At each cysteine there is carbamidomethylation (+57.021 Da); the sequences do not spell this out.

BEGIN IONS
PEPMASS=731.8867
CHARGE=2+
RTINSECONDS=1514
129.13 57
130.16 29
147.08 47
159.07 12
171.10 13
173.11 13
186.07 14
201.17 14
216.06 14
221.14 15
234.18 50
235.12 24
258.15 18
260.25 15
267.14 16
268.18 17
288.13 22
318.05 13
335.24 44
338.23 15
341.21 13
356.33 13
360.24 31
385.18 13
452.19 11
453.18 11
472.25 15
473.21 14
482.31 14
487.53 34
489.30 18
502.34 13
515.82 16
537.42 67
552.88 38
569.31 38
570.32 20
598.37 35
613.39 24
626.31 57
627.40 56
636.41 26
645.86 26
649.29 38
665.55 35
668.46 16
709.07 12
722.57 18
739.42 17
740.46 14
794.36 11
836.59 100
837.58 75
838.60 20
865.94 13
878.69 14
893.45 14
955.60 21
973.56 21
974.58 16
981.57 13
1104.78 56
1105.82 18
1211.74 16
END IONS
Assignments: y4 at 537.42, y5 +V at 636.41, y7 +EL at 878.69, y9 +PE at 1104.78, y9++ at 552.88, b2 +AE at 201.17, b3 +G at 258.15, b4-H2O at 341.21, a2 at 173.11, y9 13C at 1105.82
Assignment: AEGTPEELVPHKR (probable)
Modified residues: none | Error: +0.9 ppm | Intensity explained: 17% | Backbone bonds with an ion: 6 of 12 | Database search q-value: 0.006 | From protein: Glucose-6-phosphate isomerase (FOXG_07520, A0A0J9WMA0) | Protein's organism: Fusarium oxysporum

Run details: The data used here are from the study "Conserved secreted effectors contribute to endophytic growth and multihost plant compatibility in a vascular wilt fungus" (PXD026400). Taxon: Fusarium oxysporum f. sp. lycopersici 4287. Sample details: strain: 4287; extract: secreted proteins, 3 kDa cutoff concentrate, in-gel trypsin digest. Enzyme used for proteolysis: trypsin. Instrument | LTQ Orbitrap Elite. Fragment m/z values are accurate only to about 0.5.